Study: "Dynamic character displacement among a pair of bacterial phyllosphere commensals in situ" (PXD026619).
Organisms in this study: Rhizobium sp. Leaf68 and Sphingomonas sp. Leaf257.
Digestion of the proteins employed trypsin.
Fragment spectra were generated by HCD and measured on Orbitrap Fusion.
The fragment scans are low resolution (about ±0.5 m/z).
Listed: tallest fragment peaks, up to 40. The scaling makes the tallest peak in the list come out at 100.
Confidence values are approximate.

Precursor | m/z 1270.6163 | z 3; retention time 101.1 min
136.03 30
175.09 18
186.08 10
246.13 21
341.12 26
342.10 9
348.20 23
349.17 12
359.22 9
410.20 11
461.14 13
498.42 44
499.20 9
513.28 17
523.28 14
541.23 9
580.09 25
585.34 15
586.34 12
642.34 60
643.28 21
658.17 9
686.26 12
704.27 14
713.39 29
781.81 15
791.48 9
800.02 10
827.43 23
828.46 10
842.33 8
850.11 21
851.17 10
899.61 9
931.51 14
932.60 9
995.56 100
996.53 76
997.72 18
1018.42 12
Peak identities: 175.09: y1, 246.13: y2, 359.22: y3, 585.34: y5, 642.34: y6, 713.39: y7, 827.43: y8, 995.56: y10, 498.42: y10++, 850.11: y16++, 931.51: y17++, 348.20: b3, 461.14: b4, 791.48: b7, 1018.42: b9, 341.12: y3-H2O, 136.03: imm(Y), 643.28: y6 iso1, 828.46: y8 iso1, 996.53: y10 iso1
Rank 1: AIYLSGWQVAADANTAGQMYPDQSLYPANAGPELAR
Chance of being right: 90%
Lower-ranked matches: none
Modified residues: none; Chemical formula: C169H253N45O54S; Monoisotopic mass: 3808.8155 Da; Matched intensity: 70%; Residues the ladder does not order: A1-Y3, S5-W7, Q8-V9, A10-M19, P21-Y26, P27-A28, P32-E33